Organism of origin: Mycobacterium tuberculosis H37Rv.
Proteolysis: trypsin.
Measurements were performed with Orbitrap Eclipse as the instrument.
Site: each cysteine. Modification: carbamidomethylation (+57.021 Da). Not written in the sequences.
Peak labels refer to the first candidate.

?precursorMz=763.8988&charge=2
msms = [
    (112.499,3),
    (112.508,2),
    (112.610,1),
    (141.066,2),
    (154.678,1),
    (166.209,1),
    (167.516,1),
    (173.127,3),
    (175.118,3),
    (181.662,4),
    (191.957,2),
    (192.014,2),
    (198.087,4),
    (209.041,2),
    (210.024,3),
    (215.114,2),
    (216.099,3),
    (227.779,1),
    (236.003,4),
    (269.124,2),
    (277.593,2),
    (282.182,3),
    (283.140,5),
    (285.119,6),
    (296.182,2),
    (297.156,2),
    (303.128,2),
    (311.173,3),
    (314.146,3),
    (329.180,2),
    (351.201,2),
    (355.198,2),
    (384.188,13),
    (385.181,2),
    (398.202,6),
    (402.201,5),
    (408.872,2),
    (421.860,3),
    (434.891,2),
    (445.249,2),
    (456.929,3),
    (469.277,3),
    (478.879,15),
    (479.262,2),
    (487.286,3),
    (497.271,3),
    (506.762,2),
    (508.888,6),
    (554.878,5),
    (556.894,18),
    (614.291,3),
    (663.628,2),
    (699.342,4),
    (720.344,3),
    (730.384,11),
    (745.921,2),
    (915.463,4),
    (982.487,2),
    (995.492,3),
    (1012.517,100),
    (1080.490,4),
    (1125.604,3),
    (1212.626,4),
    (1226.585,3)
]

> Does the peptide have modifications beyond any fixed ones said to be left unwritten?
No reportable modification.

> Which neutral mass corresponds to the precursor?
1525.783 Da, obtained as 2 × (m/z − 1.00728).

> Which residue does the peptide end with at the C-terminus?
Arginine, symbol R.

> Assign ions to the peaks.
y10 1012.517, b4-H2O 384.188, y7 730.384, internal SQS-H2O 285.119, b4 402.201, internal PGQ 283.140, y12 1212.626, internal SQ-H2O 198.087, y9 915.463, y11 1125.604, internal QSI-H2O 311.173, internal SQ 216.099, b5-H2O 497.271, y10-NH3 995.492, y1 175.118, b3-H2O 297.156, y10 2+ 506.762, internal SQS 303.128, y4 445.249, internal SIPG 355.198, internal QSI 329.180

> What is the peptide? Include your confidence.
  VSQSIPGQPTSQAAR, confident

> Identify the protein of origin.
Possible conserved transmembrane protein (Rv0200, O53651), residues 191 to 205.

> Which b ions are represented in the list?
b4.